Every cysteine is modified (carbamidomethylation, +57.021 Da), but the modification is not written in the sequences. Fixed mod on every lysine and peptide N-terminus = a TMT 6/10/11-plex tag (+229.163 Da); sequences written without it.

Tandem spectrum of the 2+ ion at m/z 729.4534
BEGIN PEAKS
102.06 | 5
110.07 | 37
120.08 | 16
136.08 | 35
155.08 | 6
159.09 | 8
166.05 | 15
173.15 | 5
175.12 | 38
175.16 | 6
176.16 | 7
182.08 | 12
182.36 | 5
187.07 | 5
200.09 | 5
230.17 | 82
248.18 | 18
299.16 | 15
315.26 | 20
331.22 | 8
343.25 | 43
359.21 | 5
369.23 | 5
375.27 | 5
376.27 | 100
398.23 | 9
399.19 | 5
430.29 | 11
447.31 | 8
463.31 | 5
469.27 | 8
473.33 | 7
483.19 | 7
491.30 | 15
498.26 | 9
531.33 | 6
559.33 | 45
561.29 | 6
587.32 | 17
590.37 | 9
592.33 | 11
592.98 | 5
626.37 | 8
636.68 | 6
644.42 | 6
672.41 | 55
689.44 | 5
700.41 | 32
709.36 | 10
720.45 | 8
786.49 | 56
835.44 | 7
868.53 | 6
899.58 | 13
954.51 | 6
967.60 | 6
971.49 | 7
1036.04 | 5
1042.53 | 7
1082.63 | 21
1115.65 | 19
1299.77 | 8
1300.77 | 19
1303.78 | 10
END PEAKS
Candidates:
  ISQ[+0.9840]LPVVDK (confidence 0.99)
PTMs: deamidation on Q3
Calculated monoisotopic mass: 1456.8907 Da
Observed mass: 1456.892 Da
Peak annotations: whole tag at 230.17; a1 at 315.26; b1 at 343.25; y1 at 376.27; b2 at 430.29; y2 at 491.30; a3 at 531.33; b3 at 559.33; y3 at 590.37; a4 at 644.42; b4 at 672.41; y4 at 689.44; precursor-H2O^2 at 720.45; y5 at 786.49; b6 at 868.53; y6 at 899.58; b7 at 967.60; b8 at 1082.63; y8 at 1115.65

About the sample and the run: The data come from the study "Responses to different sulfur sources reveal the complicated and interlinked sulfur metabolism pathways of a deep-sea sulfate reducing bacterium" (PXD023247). Origin (species): Oceanidesulfovibrio marinus. Sample details: run type: fraction series; strain: CS1; material: cells. Cleaved with trypsin. Instrument: Q Exactive Plus (fragmentation by HCD).